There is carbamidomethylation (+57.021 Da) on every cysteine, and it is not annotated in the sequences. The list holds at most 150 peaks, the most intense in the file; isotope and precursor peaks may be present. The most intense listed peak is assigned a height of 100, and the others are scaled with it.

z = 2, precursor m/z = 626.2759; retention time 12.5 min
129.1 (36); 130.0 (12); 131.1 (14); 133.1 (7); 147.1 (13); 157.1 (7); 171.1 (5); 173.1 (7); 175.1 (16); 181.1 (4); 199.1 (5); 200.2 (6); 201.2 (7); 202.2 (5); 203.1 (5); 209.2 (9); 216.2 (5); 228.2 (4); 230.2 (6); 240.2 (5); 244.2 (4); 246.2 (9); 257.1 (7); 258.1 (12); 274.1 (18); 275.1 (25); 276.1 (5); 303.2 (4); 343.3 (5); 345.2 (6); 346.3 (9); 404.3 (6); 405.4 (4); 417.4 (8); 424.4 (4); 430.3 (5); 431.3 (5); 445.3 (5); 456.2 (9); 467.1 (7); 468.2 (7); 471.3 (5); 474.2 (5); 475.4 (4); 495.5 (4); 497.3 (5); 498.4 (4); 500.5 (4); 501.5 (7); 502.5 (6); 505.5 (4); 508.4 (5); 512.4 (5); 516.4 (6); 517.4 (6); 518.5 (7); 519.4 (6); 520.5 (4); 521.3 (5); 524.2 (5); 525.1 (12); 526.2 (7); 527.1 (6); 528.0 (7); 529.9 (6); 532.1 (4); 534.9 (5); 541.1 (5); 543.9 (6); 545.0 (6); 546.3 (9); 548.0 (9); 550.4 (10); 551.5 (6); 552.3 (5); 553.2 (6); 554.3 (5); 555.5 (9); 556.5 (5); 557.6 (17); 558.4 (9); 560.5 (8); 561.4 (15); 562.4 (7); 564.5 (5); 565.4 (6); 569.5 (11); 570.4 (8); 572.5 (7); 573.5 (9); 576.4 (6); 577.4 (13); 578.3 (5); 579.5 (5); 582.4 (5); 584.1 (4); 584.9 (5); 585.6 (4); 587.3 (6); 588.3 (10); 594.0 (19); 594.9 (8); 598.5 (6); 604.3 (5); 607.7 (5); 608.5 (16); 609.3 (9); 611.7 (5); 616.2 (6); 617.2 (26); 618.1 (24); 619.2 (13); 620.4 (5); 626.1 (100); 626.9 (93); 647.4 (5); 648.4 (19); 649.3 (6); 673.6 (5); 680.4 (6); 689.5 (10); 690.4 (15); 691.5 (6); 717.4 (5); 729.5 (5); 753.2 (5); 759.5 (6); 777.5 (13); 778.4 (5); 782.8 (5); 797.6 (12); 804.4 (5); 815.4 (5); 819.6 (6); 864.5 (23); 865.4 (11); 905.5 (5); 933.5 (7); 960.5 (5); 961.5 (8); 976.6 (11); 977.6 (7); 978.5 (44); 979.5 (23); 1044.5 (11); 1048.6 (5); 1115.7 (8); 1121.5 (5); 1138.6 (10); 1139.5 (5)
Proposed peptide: ICNSEACAAGAK, probability 0.99
Modifications: only the fixed ones
Chemical formula: C48H82N16O19S2
Theoretical neutral mass: 1250.5384 Da
Precursor error: -0.9 ppm
Residues the ladder does not order: G10-A11
Identified fragments: 978.5: y10, 129.1: y1-H2O, 617.2: parent-H2O 2+, 275.1: y3, 979.5: y10 M+1, 864.5: y9, 648.4: y7, 274.1: b2, 147.1: y1, 777.5: y8, 577.4: y6, 865.4: y9 M+1, 1138.6: y11, 246.2: a2, 346.3: y4, 417.4: y5, 201.2: y2-NH3, 587.3: b5-NH3, 649.3: y7 M+1, 200.2: y2-H2O, 1139.5: y11 M+1, 604.3: b5, 578.3: y6 M+1, 778.4: y8 M+1

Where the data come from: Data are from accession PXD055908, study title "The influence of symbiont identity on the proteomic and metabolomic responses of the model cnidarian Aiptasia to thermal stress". The sample was taken from Exaiptasia diaphana. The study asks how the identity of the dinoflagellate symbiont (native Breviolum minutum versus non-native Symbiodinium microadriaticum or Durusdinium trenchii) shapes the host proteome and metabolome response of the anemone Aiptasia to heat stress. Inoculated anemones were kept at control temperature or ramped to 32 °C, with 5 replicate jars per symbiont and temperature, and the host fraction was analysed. Conditions of this sample: material: host tissue fraction (symbionts removed). Protease for the digest: trypsin. Acquisition details: instrument Orbitrap Fusion Lumos, fragmentation HCD. Low-resolution MS/MS; allow 0.5 m/z on fragment masses.